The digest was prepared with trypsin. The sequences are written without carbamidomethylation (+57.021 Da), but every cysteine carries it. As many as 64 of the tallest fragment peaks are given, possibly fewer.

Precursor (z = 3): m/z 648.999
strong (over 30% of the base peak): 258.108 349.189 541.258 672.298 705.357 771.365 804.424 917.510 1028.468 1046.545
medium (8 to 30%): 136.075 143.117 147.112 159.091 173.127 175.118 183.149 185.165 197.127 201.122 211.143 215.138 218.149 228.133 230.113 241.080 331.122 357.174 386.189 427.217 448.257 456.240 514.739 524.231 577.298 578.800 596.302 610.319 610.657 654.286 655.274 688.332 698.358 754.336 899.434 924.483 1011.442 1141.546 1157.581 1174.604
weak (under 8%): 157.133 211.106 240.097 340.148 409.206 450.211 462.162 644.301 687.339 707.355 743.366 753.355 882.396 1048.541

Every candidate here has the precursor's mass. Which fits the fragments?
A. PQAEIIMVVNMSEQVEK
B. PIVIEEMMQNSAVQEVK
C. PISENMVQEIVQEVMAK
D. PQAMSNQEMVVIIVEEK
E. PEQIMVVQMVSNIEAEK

C, PISENMVQEIVQEVMAK. Matched b and y fragment ions: 2 for A, 3 for B, 18 for C, 2 for D and 3 for E.

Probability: 99%
Fragment assignments:
147.11 y(1) +K
218.15 y(2) +A
349.19 y(3) +M
448.26 y(4) +V
577.30 y(5) +E
705.36 y(6) +Q
804.42 y(7) +V
917.51 y(8) +I
1046.55 y(9) +E
1174.60 y(10) +Q
211.14 b(2) +PI
427.22 b(4) +SE
541.26 b(5) +N
672.30 b(6) +M
771.37 b(7) +V
899.43 b(8) +Q
1028.47 b(9) +E
1141.55 b(10) +I
201.12 y(2)-NH3
687.34 y(6)-H2O
688.33 y(6)-NH3
1157.58 y(10)-NH3
578.80 y(10)-H2O++
409.21 b(4)-H2O
524.23 b(5)-NH3
654.29 b(6)-H2O
655.27 b(6)-NH3
753.36 b(7)-H2O
754.34 b(7)-NH3
882.40 b(8)-NH3
1011.44 b(9)-NH3
183.15 a(2)
644.30 a(6)
228.13 int VQ
230.11 int QE-CO
240.10 int QE-H2O
258.11 int QE
331.12 int SEN
357.17 int VQE
456.24 int VQEV
462.16 int SENM